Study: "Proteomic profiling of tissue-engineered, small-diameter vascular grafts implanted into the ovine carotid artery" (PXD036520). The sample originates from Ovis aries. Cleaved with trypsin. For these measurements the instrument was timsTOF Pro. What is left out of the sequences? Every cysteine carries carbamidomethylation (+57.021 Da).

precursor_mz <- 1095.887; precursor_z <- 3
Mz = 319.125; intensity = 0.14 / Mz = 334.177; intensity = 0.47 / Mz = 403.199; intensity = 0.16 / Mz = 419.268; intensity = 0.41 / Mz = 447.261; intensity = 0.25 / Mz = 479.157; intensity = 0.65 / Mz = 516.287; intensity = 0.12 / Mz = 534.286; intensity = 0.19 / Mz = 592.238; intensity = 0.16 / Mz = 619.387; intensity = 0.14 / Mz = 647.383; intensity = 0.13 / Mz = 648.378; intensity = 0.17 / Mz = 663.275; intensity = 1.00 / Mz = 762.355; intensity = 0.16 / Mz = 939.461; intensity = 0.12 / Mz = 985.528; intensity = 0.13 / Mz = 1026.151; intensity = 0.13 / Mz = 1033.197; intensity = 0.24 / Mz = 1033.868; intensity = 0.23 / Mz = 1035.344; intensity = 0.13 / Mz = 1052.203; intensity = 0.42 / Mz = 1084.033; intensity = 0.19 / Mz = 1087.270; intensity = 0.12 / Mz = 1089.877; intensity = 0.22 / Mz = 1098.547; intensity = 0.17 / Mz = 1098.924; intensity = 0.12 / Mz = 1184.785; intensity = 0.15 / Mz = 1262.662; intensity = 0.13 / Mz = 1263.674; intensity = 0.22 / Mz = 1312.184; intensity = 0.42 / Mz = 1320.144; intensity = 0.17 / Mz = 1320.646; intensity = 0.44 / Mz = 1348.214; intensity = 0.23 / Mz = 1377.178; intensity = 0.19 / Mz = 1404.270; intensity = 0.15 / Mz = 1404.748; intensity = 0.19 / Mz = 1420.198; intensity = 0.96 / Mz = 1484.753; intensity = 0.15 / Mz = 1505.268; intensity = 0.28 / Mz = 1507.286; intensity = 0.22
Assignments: y3 319.125, b3 334.177, a4 419.268, b4 447.261, y4 479.157, b5-H2O 516.287, b5 534.286, y5 592.238, a6 619.387, b6 647.383, y6 663.275, y7 762.355, b17²⁺ 939.461, y19²⁺ 1084.033, precursor-H2O³⁺ 1089.877, b22²⁺ 1262.662, b23²⁺ 1312.184, y23²⁺ 1320.144, y23²⁺ M+1 1320.646, b25²⁺ 1404.270, y25²⁺ 1420.198, y27²⁺ 1505.268
Sequence: LYGISLCQAILDETKGDYEKILVALCEGN, probability 90%
Modifications: only the fixed ones
Molecular formula: C144H233N35O48S2
Theoretical neutral mass: 3284.6309 Da
Cleavages seen: 12 of 28
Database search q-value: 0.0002
Observed mass: 3284.639 Da
Order not fixed by the main ion series: L1-Y2, C7-I10, L11-D17, Y18-L22, E27-N29